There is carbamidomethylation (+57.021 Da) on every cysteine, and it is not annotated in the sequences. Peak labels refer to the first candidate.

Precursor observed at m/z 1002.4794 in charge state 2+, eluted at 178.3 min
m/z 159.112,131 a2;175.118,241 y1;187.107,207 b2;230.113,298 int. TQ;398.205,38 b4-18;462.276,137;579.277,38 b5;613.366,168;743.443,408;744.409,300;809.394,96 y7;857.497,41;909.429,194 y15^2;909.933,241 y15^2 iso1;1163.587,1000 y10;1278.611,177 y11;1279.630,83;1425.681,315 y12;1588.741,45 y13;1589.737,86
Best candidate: SVTQYFDPEKGMFLADR, strong, 90%
PTMs: none
Theoretical neutral mass: 2002.9459 Da
Error: -0.8 ppm
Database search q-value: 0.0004
Stretches of unproven order: S1-V2, T3-Q4, P8-K10, G11-D16

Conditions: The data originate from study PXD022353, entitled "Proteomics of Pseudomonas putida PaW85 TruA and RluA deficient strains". The sample derives from Pseudomonas putida KT2440. The sample: strain: PaW85 (KT2440 isogenic); material: whole cells; genotype: truA deletion; medium: M9 glucose + casamino acids; time: mid-log phase. Digestion enzyme: trypsin. Tandem mass spectra were obtained on LTQ Orbitrap XL.